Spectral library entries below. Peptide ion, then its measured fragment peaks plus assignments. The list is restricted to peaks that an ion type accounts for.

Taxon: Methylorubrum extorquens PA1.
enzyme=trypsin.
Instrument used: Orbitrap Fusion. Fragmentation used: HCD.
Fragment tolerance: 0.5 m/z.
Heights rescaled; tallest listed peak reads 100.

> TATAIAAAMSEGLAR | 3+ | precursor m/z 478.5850
145.16 22 a2
173.15 17 b2
175.17 45 y1
246.09 11 y2 or a3
256.15 12 b3-H2O
300.67 6 b7 2+
327.20 13 b4-H2O or b8-H2O 2+
416.35 56 y4
527.33 6 y5-H2O
545.31 16 y5
582.37 26 b7-H2O
615.39 17 y6-NH3
632.38 100 y6
633.31 13 y6 M+1
763.52 31 y7
764.50 8 y7 M+1
834.53 16 y8
835.61 7 y8 M+1
Estimated confidence: 0.99

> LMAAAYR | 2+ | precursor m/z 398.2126
158.09 5 y1-NH3
175.08 36 y1
217.10 48 a2
245.13 10 b2
321.14 12 y2-NH3
338.31 8 y2
369.26 6 b4-H2O
392.14 10 y3-NH3
409.14 7 y3
480.18 27 y4
481.34 5 y4 M+1
551.28 100 y5
552.30 21 y5 M+1
682.38 13 y6
683.27 6 y6 M+1
Estimated confidence: 0.99

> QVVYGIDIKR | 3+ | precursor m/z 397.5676
136.19 96 immonium Y
175.07 44 y1
200.18 19 a2
208.80 55 y3 2+
210.14 23 b2-H2O
266.13 10 y4 2+
286.14 14 y2-NH3
303.19 44 y2
351.29 57 y6 2+
416.27 58 y3
417.32 11 y3 M+1
432.61 42 y7 2+
472.24 7 b4-H2O
482.37 6 y8 2+
513.34 11 y4-H2O
531.33 100 y4
532.29 28 y4 M+1
644.50 15 y5
645.58 6 y5 M+1
701.54 72 y6
702.69 32 y6 M+1
864.51 19 y7
865.48 6 y7 M+1
Estimated confidence: 0.99

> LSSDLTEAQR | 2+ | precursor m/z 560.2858
157.11 4 y1-H2O
173.12 48 a2
175.13 28 y1
183.18 11 b2-H2O
201.14 52 b2
270.07 15 b3-H2O
303.21 11 y2
350.20 11 y6-H2O 2+
374.21 38 y3
385.10 14 b4-H2O
403.18 21 b4
460.29 4 y8 2+
488.31 5 a5
503.30 44 y4
504.24 15 y4 M+1
516.23 4 b5
551.32 11 p-H2O 2+
599.26 7 b6-H2O
604.32 100 y5
605.32 21 y5 M+1
717.52 27 y6
718.48 9 y6 M+1
832.54 42 y7
902.54 7 y8-NH3
919.49 69 y8
920.54 14 y8 M+1
1006.52 35 y9
1007.59 13 y9 M+1
Estimated confidence: 0.99

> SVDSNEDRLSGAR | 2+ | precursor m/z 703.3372
159.16 10 a2
175.18 13 y1
187.17 7 b2
286.21 12 y3-NH3
390.28 9 y4
552.85 100 y10 2+
604.33 7 a6
610.37 14 y11 2+
659.40 13 y6
694.73 38 p-H2O 2+
1103.50 9 b10
1202.45 9 y11-NH3
1231.67 7 b12
Estimated confidence: 0.99